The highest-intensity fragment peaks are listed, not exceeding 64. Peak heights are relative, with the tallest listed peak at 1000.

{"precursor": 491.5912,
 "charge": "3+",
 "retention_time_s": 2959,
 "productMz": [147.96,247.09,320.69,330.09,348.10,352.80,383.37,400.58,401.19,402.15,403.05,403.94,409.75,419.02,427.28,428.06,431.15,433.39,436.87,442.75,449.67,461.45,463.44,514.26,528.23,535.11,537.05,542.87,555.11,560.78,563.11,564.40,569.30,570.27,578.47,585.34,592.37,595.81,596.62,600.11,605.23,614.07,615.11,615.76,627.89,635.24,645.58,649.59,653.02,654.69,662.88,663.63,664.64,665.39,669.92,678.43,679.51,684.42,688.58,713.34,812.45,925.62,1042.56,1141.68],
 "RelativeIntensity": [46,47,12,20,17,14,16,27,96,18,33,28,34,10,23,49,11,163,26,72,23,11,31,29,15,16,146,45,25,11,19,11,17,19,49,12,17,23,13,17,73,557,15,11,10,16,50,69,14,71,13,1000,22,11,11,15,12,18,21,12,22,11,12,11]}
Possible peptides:
- PSTDLKKQADAAVE [0.99]
Mass error: -0.0 ppm
Bond coverage: 8 of 13
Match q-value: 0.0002
Organism: Schizosaccharomyces pombe
Interpreted peaks: {"y1 +E": 147.96, "y2 +V": 247.09, "y10²⁺": 537.05, "y13²⁺ +STD": 688.58, "b4": 401.19, "b5 +L": 514.26, "b8²⁺ +KKQ": 449.67, "b10²⁺ +AD": 542.87, "b11²⁺ +A": 578.47, "b12²⁺ +A": 614.07, "b13²⁺ +V": 663.63, "b4 M+1": 402.15}

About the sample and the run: Origin (species): Schizosaccharomyces pombe OY26. Sample details: strain: oy26; material: whole cell lysate; extract: in-gel digest with GluC. Digestion: Glu-C. Measured on LTQ Orbitrap Elite (CID). Fragments were measured at unit resolution, so match them within 0.5 m/z.